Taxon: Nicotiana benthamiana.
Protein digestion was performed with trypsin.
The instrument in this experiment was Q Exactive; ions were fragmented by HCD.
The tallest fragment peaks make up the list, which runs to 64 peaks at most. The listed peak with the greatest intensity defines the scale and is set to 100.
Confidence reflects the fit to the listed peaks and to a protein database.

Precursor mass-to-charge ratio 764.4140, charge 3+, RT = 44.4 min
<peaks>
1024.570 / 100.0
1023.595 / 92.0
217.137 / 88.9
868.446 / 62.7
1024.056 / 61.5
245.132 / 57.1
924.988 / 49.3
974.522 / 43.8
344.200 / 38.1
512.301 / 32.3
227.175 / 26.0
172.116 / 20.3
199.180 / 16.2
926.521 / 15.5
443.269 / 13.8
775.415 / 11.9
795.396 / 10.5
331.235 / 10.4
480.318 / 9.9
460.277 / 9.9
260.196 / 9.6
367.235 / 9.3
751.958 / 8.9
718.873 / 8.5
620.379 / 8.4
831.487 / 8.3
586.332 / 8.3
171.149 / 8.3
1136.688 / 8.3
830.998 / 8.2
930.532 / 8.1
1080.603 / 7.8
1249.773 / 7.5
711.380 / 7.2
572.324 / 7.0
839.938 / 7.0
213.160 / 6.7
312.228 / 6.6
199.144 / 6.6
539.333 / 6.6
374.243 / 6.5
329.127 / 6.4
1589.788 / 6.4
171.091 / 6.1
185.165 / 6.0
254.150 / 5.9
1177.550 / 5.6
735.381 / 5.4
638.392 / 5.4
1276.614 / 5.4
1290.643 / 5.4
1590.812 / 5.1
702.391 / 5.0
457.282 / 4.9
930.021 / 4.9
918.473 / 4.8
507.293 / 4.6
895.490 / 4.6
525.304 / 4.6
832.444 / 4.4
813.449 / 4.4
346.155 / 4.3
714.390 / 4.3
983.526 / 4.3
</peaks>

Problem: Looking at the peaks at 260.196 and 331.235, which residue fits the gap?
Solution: Peak-to-peak difference 71.039; matches alanine (A), residue mass 71.037.

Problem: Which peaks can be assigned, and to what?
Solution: 260.196 -> y2, 331.235 -> y3, 460.277 -> y4, 718.873 -> y13++, 775.415 -> y14++, 839.938 -> y15++, 868.446 -> y16++, 924.988 -> y17++, 974.522 -> y18++, 1024.056 -> y19++, 1080.603 -> y20++, 245.132 -> b2, 344.200 -> b3, 443.269 -> b4, 217.137 -> a2, 171.149 -> int(VV-CO), 185.165 -> int(IV-CO), 199.144 -> int(VV), 213.160 -> int(IV), 312.228 -> int(IVV)

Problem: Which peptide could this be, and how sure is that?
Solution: MIVVLGELGGRDEYSLVEALK
Confidence: 99%